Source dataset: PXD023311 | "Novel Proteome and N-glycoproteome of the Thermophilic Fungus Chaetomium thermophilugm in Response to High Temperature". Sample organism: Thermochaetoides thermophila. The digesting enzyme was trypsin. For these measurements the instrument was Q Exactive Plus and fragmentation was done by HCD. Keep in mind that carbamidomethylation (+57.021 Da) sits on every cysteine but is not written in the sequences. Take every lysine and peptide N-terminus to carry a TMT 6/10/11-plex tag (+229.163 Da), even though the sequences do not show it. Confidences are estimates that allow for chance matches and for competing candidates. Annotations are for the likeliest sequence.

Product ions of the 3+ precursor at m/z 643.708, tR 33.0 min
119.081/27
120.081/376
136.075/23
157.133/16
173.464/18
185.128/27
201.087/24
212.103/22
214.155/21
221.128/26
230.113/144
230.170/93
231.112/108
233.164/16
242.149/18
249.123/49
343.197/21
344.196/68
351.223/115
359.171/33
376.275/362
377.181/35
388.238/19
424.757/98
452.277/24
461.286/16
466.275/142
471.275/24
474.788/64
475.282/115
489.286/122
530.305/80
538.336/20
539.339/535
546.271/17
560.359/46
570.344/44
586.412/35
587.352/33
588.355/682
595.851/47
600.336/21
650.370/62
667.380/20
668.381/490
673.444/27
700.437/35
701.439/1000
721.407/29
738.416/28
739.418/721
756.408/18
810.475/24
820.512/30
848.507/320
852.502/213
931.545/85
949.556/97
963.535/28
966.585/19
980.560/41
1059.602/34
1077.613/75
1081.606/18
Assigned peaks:
ion	m/z
y1	376.275
y2	539.339
y3	668.381
y4	739.418
y5	852.502
y6	980.560
y7	1081.606
b2	388.238
b3	489.286
b4	588.355
b5	701.439
b6	848.507
b7	949.556
b8	1077.613
y3-H2O	650.370
y4-H2O	721.407
y6-NH3	963.535
b3-H2O	471.275
b4-H2O	570.344
b7-H2O	931.545
b8-H2O	1059.602
a4	560.359
a5	673.444
a6	820.512
internal LA-CO	157.133
internal LA	185.128
internal AE	201.087
internal TQ-H2O	212.103
internal QL-CO	214.155
internal FT-CO	221.128
internal TQ	230.113
internal FT-H2O	231.112
internal QL	242.149
internal FT	249.123
internal TQL	343.197
internal FTQ-H2O	359.171
internal FTQ	377.181
immonium F	120.081
immonium Y	136.075
intact tag	230.170
Peptide candidates:
1. SATVLFTQLAEYK, firm
Modifications: only the fixed ones | Chemical formula: C84[13C]8H147N17[15N]2O25 | Explained intensity: 85% | Bonds covered: 11 of 12 | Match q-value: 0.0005 | Protein: Uncharacterized protein (CTHT_0054120, G0SBM6) | Position in protein: 220-232 | Protein's organism: Chaetomium thermophilum | Precursor neutral mass: 1928.102 Da | Residues whose order the peaks leave open: S1-A2